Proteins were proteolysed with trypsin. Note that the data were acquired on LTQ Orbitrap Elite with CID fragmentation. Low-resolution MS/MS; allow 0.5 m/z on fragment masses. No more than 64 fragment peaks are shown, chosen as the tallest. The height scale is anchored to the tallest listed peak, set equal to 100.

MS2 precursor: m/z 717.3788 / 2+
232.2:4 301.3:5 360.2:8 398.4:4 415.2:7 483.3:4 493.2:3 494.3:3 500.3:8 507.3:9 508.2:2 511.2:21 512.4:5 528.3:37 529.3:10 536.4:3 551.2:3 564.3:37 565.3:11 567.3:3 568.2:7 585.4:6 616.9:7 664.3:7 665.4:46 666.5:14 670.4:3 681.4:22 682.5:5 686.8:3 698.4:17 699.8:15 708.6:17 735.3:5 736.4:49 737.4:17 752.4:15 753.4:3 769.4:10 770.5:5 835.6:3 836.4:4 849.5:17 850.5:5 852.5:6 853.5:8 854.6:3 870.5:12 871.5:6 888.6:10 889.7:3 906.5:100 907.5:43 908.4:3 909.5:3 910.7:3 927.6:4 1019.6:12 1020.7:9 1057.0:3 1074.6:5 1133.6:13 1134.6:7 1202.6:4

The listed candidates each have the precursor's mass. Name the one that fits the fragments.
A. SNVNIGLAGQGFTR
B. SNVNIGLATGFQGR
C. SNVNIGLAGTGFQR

Selected: B, SNVNIGLATGFQGR.

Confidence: 0.99
Matched peaks: 906.5 is y9, 736.4 is y7, 665.4 is y6, 907.5 is y9 13C, 528.3 is b5, 564.3 is y5, 681.4 is b7-NH3, 511.2 is b5-NH3, 737.4 is y7 13C, 708.6 is p-H2O 2+, 849.5 is y8, 698.4 is b7, 752.4 is b8-NH3, 666.5 is y6 13C, 1133.6 is y11, 870.5 is b9, 1019.6 is y10, 565.3 is y5 13C, 769.4 is b8, 529.3 is b5 13C, 507.3 is y4, 1020.7 is y10 13C, 853.5 is b9-NH3, 360.2 is y3, 500.3 is a5, 1134.6 is y11 13C, 415.2 is b4, 616.9 is y12 2+, 568.2 is b6-NH3, 871.5 is b9 13C, 585.4 is b6, 852.5 is b9-H2O, 1074.6 is b11, 301.3 is b3, 682.5 is b7-NH3 13C, 850.5 is y8 13C, 770.5 is b8 13C, 512.4 is b5-NH3 13C, 1202.6 is b12, 232.2 is y2, 927.6 is b10, 753.4 is b8-NH3 13C, 909.5 is b10-H2O, 854.6 is b9-NH3 13C, 670.4 is a7, 508.2 is y4 13C